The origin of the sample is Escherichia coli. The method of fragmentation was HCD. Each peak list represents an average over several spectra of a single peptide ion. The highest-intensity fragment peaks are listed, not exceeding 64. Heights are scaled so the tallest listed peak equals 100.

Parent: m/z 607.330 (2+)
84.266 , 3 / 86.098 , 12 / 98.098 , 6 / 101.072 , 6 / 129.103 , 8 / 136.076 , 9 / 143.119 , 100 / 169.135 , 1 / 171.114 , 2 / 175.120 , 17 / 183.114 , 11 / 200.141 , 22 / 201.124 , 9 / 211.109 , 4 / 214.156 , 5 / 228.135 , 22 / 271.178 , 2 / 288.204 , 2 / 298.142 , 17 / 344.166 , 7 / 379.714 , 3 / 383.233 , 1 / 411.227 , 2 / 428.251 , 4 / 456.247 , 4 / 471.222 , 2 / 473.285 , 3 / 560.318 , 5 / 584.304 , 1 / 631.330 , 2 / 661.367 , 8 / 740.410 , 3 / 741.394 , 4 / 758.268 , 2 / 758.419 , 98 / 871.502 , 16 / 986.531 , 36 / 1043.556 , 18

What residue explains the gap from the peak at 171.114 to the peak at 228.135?
They sit 57.021 apart, and that matches glycine (G) (residue mass 57.021).

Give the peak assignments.
y1 +R (175.120) | y2 +I (288.204) | y4 +GQ (473.285) | y5 +S (560.318) | y6 +T (661.367) | y7 +P (758.419) | y7++ (379.714) | y8 +L (871.502) | y9 +D (986.531) | y10 +G (1043.556) | b1 +(cam)-L (171.114) | b2 +G (228.135) | b4 +DL (456.247) | y2-NH3 (271.178) | y7-H2O (740.410) | a1 (143.119) | a2 (200.141) | a4 (428.251) | internal PTSGQ (471.222) | internal PTSGQI (584.304) | imm L/I (86.098) | imm Q (101.072)

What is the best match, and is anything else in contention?
(cam)-LGDLPTSGQIR - 99%